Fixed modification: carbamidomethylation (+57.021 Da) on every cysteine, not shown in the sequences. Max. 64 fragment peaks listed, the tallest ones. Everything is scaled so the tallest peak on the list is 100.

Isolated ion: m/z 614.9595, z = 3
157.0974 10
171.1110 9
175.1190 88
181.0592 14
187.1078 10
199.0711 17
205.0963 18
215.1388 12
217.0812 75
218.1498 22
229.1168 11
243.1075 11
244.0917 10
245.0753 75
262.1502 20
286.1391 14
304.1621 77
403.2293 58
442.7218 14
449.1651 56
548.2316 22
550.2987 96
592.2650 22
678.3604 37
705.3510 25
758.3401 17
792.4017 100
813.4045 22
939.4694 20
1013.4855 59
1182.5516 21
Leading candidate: DEFGVLGDAFNQFVER (prob. 0.99)
Formula: C83H119N21O27 | Monoisotopic mass: 1841.8584 Da | Bonds covered: 11 of 15 | Taxon: Pseudomonas aeruginosa | Precursor neutral mass: 1841.857 Da
Assignments: 175.12 y1, 304.16 y2, 403.23 y3, 550.30 y4, 678.36 y5, 792.40 y6, 939.47 y7, 1182.55 y10, 245.08 b2, 449.17 b4, 548.23 b5, 217.08 a2, 157.10 internal GV, 171.11 internal LG, 205.10 internal FG, 229.12 internal VE, 243.11 internal NQ, 244.09 internal GDA, 286.14 internal LGD

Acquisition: Sample source (organism): Pseudomonas aeruginosa PAO1. Sample conditions: material: cells; medium: M9 minimal medium; time: 16 h (mid-log phase). For digestion, trypsin was used. The peptides were measured on Q Exactive.